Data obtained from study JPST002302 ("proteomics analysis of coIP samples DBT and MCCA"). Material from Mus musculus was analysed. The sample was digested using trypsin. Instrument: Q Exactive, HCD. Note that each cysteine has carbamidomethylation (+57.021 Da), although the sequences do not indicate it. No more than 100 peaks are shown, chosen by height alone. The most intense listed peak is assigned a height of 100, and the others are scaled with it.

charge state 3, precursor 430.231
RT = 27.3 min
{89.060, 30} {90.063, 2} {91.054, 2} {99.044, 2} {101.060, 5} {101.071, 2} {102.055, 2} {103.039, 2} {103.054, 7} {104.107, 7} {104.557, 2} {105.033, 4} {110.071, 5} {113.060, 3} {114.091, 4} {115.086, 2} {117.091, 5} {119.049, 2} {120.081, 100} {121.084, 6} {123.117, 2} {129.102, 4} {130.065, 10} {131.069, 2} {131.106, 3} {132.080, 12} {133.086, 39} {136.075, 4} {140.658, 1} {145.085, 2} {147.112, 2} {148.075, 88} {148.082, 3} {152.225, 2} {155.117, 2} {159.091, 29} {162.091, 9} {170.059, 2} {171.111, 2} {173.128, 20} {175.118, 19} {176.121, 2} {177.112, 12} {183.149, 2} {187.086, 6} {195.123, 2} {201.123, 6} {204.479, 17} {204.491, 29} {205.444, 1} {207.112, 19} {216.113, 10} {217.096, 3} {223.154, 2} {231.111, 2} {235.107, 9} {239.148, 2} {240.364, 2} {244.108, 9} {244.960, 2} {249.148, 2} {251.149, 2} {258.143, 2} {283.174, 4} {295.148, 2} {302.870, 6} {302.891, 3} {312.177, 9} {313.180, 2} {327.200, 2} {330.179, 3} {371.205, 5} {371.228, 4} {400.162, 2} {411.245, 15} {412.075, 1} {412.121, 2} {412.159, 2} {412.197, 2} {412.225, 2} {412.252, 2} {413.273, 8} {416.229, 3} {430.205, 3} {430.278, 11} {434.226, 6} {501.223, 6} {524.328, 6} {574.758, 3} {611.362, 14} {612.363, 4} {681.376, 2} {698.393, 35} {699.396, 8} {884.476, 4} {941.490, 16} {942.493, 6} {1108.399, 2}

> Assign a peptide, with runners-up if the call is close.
{"FSLGWSSLVHR": "99%"}

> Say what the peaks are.
  120.081 Imm-F
  698.393 y6
  159.091 Imm-W
  173.128 internal SL-CO
  207.112 a2
  175.118 y1
  941.490 y8
  411.245 y3
  611.362 y5
  216.113 internal GW-CO
  244.108 internal GW
  312.177 y2
  235.107 b2
  699.396 y6 13C
  201.123 internal SL
  524.328 y4
  942.493 y8 13C
  434.226 y7-NH3^2
  121.084 Imm-F 13C
  110.071 Imm-H
  612.363 y5 13C
  884.476 y7
  330.179 b3-H2O
  217.096 b2-H2O
  295.148 y2-NH3
  258.143 internal SLG
  313.180 y2 13C
  176.121 y1 13C
  171.111 internal LG

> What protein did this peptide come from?
Mitofusin-1 (Mfn1, Q811U4), residues 524 to 534.